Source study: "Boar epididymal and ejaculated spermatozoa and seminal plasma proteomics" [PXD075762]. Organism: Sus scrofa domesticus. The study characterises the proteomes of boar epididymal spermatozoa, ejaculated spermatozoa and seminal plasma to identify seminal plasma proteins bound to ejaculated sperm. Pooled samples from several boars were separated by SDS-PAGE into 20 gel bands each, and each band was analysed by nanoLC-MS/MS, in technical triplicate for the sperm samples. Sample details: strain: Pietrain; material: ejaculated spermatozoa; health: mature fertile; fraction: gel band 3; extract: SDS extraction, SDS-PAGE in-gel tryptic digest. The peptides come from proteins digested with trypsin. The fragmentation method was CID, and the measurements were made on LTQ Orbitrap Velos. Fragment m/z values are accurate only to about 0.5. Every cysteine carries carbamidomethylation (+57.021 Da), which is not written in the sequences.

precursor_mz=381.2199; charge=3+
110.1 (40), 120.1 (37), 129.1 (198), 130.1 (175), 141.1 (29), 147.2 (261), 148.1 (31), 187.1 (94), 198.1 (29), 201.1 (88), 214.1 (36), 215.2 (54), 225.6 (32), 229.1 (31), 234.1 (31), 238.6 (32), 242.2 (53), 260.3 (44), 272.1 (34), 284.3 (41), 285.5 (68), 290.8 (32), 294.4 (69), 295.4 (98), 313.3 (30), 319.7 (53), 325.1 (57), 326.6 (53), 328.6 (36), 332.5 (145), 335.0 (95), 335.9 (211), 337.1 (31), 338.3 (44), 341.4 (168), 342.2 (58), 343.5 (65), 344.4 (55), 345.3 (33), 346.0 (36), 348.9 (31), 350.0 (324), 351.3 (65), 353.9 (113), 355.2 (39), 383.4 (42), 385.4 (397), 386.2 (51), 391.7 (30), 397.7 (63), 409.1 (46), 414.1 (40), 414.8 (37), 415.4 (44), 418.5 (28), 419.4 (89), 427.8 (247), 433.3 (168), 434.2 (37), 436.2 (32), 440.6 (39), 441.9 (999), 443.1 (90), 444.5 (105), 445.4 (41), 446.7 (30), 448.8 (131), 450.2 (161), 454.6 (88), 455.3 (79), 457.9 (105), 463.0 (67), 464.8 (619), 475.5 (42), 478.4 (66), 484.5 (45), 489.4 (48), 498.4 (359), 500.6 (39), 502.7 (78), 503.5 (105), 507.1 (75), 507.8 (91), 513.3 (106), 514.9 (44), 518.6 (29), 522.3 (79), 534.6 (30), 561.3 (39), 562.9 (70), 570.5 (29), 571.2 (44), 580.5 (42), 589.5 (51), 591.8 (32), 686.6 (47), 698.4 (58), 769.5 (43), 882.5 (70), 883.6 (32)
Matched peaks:
| m/z | ion |
|---|---|
| 147.2 | y1 +K |
| 260.3 | y2 +I |
| 187.1 | y3^2+ +L |
| 444.5 | y4 +A |
| 335.9 | y8^3+ |
| 698.4 | b5 |
| 350.0 | b5^2+ |
| 769.5 | b6 +A |
| 385.4 | b6^2+ |
| 882.5 | b7 +L |
| 441.9 | b7^2+ |
| 498.4 | b8^2+ +I |
| 129.1 | y1-18 |
| 120.1 | imm. F |
| 445.4 | y4 isotope |
| 883.6 | b7 isotope |
Call: HREFQALIK
Estimated probability: 99%
Other contenders: none close
PTMs: none
Molecular formula: C52H84N16O13
Precursor mass error: -2.2 ppm
Explained intensity: 36%